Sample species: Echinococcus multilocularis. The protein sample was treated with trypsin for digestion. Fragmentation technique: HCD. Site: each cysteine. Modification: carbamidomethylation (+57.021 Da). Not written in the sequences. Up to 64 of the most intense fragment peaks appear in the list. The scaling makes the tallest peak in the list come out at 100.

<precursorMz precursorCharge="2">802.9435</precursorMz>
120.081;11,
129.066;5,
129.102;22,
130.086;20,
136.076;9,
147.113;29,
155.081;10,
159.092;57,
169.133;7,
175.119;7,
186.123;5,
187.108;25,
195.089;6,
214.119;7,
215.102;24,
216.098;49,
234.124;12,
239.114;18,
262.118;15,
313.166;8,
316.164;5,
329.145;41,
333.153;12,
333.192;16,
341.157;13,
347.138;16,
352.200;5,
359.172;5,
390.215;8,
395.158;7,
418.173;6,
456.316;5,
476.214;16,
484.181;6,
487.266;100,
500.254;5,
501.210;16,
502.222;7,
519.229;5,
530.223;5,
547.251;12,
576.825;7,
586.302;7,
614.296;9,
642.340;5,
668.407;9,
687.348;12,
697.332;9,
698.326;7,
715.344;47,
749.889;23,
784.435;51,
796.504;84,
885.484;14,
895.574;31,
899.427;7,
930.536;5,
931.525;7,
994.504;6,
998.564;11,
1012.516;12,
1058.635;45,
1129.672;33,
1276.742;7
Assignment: DVNFAYVPSRPVLK (confident)
Calculated mass: 1603.8722 Da
Precursor error: +0.1 ppm
Bonds covered: 8 of 13
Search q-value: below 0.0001
Organism: Echinococcus multilocularis
Order taken from the database: D1-V2, P8-R10, P11-L13
Fragment ions: 120.081 is immonium F; 129.102 is y1-H2O; 130.086 is y1-NH3; 136.076 is immonium Y; 147.113 is y1; 187.108 is a2; 215.102 is b2; 329.145 is b3; 333.153 is internal-NFA; 456.316 is y4; 476.214 is b4; 530.223 is b5-NH3; 547.251 is b5; 796.504 is y7; 895.574 is y8; 1058.635 is y9; 1129.672 is y10; 1276.742 is y11